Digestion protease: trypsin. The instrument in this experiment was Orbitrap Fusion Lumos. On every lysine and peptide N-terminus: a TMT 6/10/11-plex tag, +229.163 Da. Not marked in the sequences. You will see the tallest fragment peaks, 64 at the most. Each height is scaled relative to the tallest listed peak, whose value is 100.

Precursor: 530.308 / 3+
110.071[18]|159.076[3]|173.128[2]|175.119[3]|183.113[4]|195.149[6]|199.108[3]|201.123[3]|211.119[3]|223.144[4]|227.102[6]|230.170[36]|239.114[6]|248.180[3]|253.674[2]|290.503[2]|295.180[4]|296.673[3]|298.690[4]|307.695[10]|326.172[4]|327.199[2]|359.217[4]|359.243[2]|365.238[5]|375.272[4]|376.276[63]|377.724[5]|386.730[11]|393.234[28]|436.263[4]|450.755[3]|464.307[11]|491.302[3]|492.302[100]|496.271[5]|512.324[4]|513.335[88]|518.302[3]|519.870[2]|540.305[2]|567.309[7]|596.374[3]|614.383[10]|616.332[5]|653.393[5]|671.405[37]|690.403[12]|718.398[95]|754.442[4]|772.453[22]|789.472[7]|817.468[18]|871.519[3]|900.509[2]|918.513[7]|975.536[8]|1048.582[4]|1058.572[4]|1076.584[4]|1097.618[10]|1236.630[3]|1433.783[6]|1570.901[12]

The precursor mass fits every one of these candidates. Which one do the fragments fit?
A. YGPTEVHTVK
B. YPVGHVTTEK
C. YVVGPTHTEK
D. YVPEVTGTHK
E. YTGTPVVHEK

Candidate D, YVPEVTGTHK. Matching the b and y ions to the spectrum gives 2 for A, 2 for B, 4 for C, 17 for D and 2 for E.

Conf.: high, 99%
Ions assigned:
ion	m/z
immonium H	110.07
TG internal	159.08
VT-CO internal	173.13
VT-H2O internal	183.11
PE-CO internal	199.11
VT internal	201.12
TH-CO internal	211.12
PE internal	227.10
whole tag	230.17
TH internal	239.11
y3-H2O 2+	298.69
y3 2+	307.70
VPE internal	326.17
y4-H2O 2+	327.20
a1	365.24
y1	376.28
y5-H2O 2+	377.72
y5 2+	386.73
b1	393.23
y6 2+	436.26
a2	464.31
b2	492.30
y2	513.34
y8-H2O 2+	540.31
y3-H2O	596.37
y3	614.38
y4-H2O	653.39
y4	671.41
a4	690.40
b4	718.40
y5-H2O	754.44
y5	772.45
a5	789.47
b5	817.47
y6	871.52
b6-H2O	900.51
b6	918.51
b7	975.54
a8	1048.58
b8-H2O	1058.57
b8	1076.58
y8	1097.62